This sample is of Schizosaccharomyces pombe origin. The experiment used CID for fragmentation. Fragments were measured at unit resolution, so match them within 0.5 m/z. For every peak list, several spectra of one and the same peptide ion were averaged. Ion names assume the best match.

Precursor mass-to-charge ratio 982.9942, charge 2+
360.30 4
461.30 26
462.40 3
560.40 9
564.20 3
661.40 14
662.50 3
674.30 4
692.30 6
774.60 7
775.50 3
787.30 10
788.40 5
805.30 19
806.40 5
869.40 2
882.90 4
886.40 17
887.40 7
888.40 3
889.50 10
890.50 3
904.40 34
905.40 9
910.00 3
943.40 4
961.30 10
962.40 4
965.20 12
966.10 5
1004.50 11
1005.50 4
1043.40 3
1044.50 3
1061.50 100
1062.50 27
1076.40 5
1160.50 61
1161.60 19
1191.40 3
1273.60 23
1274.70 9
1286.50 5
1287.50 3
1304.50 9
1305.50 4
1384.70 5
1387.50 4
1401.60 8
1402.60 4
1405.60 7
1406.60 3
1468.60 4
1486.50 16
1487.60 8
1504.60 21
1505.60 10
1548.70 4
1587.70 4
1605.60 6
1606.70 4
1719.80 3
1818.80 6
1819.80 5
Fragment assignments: 1061.50 is y(10), 1160.50 is y(11), 904.40 is b(8), 1062.50 is y(10) isotope, 461.30 is y(4), 1273.60 is y(12), 1504.60 is b(14), 1161.60 is y(11) isotope, 805.30 is b(7), 886.40 is b(8)-H2O, 1486.50 is b(14)-H2O, 661.40 is y(6), 1004.50 is y(9), 1505.60 is b(14) isotope, 889.50 is y(8), 787.30 is b(7)-H2O, 961.30 is b(9), 1274.70 is y(12) isotope, 1304.50 is b(12), 905.40 is b(8) isotope, 560.40 is y(5), 1401.60 is y(13), 774.60 is y(7), 1405.60 is b(13), 1818.80 is b(17), 692.30 is b(6), 1605.60 is b(15), 1076.40 is b(10), 806.40 is b(7) isotope, 1384.70 is y(13)-NH3, 1286.50 is b(12)-H2O, 1819.80 is b(17) isotope, 674.30 is b(6)-H2O, 943.40 is b(9)-H2O, 882.90 is y(16) 2+, 1305.50 is b(12) isotope, 1387.50 is b(13)-H2O, 1587.70 is b(15)-H2O, 360.30 is y(3), 1005.50 is y(9) isotope, 1548.70 is y(14), 1402.60 is y(13) isotope, 1606.70 is b(15) isotope, 962.40 is b(9) isotope, 1043.40 is y(10)-H2O, 462.40 is y(4) isotope, 890.50 is y(8) isotope, 1191.40 is b(11), 564.20 is b(5), 775.50 is y(7) isotope, 1406.60 is b(13) isotope, 1719.80 is b(16), 662.50 is y(6) isotope
Possible sequences:
  AETDFQIVGDDLTVTNVK	0.99
PTMs: none; Explained intensity: 92%; Cleavages seen: 15 of 17; Protein match: Enolase 1-1 (eno101, P40370)